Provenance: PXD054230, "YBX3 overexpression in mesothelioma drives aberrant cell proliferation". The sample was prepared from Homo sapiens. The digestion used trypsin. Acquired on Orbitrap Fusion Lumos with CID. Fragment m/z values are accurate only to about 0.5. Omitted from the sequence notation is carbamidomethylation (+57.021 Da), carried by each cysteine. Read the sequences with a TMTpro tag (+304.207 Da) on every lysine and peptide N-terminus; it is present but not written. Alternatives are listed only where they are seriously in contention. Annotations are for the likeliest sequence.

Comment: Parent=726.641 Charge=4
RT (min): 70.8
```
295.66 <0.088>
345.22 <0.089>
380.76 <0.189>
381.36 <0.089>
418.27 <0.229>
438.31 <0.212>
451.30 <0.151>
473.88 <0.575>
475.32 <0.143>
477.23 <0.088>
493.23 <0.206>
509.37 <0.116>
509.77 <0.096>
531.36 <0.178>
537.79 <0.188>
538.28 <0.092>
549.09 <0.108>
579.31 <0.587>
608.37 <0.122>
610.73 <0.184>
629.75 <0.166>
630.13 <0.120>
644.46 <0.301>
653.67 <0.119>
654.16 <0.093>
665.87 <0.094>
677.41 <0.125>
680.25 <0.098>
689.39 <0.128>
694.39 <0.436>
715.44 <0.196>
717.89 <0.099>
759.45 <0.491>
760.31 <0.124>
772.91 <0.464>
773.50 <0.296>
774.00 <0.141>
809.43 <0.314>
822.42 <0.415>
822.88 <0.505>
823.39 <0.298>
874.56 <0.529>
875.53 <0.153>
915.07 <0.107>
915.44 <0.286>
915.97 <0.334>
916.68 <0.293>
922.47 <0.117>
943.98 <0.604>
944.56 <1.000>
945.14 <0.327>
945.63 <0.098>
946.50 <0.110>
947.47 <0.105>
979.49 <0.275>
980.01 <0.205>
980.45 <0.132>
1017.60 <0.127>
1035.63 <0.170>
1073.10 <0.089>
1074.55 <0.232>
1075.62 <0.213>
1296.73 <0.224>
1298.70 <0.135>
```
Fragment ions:
m/z 608.37: y7²⁺
m/z 665.87: y8²⁺
m/z 772.91: y10²⁺
m/z 822.88: y11²⁺
m/z 915.97: y12²⁺
m/z 943.98: y13²⁺
m/z 979.49: y14²⁺
m/z 653.67: y14³⁺
m/z 493.23: b2
m/z 689.39: b4
m/z 946.50: b7
m/z 473.88: b7²⁺
m/z 1017.60: b8
m/z 1074.55: b9
m/z 680.25: b11²⁺
m/z 1296.73: b19²⁺
m/z 475.32: b2-H2O
m/z 715.44: y9²⁺ or y16³⁺
Best match: TSPVADAAGWVDVDKETLQHR - confident
Molecular formula: C115[13C]14H205N31[15N]4O40
Monoisotopic mass: 2902.5434 Da
Cleavages seen: 10 of 20
Protein match: Sulfide:quinone oxidoreductase, mitochondrial (SQOR, Q9Y6N5)
Species: Homo sapiens
Measured neutral mass: 2902.535 Da